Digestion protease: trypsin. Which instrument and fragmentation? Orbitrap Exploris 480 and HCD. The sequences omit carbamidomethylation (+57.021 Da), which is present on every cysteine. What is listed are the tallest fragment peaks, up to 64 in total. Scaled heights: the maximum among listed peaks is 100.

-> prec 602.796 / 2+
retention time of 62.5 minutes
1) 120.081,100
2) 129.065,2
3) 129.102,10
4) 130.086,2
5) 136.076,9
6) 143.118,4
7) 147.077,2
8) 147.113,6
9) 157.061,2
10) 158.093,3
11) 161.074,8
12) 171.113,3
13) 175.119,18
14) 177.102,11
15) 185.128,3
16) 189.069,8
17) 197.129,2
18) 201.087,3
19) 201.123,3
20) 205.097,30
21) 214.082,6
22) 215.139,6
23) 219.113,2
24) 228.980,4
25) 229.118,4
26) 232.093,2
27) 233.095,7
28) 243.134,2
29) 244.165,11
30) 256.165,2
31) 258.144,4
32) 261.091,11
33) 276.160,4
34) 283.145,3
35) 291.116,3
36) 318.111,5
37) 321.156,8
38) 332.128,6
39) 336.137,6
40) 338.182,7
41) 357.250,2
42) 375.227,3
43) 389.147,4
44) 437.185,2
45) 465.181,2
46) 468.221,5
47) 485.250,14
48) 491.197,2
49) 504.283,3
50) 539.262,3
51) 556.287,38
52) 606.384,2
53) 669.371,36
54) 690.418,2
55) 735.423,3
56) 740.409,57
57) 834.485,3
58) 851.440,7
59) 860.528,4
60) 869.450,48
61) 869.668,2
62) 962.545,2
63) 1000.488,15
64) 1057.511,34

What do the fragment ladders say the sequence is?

The precursor at m/z 602.796, charge 2+, has a neutral mass of 1203.577 Da.

y ions in order from the C-terminus, measured from water plus a proton (19.018):
y1 175.119: +156.101 = R
y2 338.182: +163.063 = Y
y3 485.250: +147.068 = F
y4 556.287: +71.037 = A
y5 669.371: +113.084 = L/I
y6 740.409: +71.038 = A
y7 869.450: +129.041 = E
y8 1000.488: +131.038 = M
y9 1057.511: +57.023 = G
Interval from the last y ion to the full peptide (MH+): 147.07 = F

Reading the b ions from the N-terminus, with a proton (1.007) as the start:
b2 205.097: +204.090 = a gap, perhaps F + G
b3 336.137: +131.040 = M
b4 465.181: +129.044 = E

The spectrum is assigned to FGMEALAFYR, calculated mass 1203.575 Da. Telling L from I takes more than these masses.

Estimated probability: 99%
Fragment matches:
  120.081 immonium F
  136.076 immonium Y
  158.093 y(1)-NH3
  161.074 int(GM-CO)
  175.119 y(1)
  177.102 a(2)
  185.128 int(AL)
  189.069 int(GM)
  201.087 int(EA)
  205.097 b(2)
  219.113 int(AF)
  233.095 int(ME-CO)
  256.165 int(ALA)
  261.091 int(ME)
  318.111 int(GME)
  321.156 y(2)-NH3
  332.128 int(MEA)
  336.137 b(3)
  338.182 y(2)
  389.147 int(GMEA)
  437.185 a(4)
  465.181 b(4)
  468.221 y(3)-NH3
  485.250 y(3)
  539.262 y(4)-NH3
  556.287 y(4)
  669.371 y(5)
  740.409 y(6)
  851.440 y(7)-H2O
  869.450 y(7)
  1000.488 y(8)
  1057.511 y(9)